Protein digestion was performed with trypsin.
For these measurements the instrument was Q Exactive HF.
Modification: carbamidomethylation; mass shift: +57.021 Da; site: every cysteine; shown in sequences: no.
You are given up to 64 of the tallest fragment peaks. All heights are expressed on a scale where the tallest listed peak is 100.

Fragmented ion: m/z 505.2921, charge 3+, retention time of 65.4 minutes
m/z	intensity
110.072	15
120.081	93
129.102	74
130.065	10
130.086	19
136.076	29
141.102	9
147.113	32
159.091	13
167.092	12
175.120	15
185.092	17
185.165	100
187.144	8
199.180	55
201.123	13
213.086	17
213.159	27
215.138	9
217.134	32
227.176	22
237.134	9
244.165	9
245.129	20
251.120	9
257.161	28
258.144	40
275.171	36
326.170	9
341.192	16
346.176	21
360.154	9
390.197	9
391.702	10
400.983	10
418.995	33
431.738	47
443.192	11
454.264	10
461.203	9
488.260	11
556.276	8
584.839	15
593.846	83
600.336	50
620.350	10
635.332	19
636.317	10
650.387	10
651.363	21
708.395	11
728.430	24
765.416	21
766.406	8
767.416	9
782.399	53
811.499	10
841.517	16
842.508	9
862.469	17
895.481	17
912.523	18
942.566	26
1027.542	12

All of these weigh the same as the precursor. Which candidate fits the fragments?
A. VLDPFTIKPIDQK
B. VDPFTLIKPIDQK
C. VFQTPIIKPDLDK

Select A (VLDPFTIKPIDQK).

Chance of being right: 99%
Annotated peaks: 185.17: a2 | 120.08: Imm-F | 593.85: y10^2 | 129.10: y1-H2O | 600.34: y5 | 258.14: y2-NH3 | 275.17: y2 | 217.13: PF-CO internal | 147.11: y1 | 257.16: y2-H2O | 213.16: b2 | 942.57: y8 | 728.43: y6 | 651.36: y11^2 | 346.18: PFT internal | 245.13: PF internal | 130.09: y1-NH3 | 213.09: DP internal | 185.09: DP-CO internal | 841.52: y7 | 584.84: y10-H2O^2 | 454.26: KPID internal | 620.35: b11^2 | 215.14: TI internal | 360.15: DPF internal | 390.20: y3 | 326.17: LDP internal | 461.20: DPFT internal | 187.14: TI-CO internal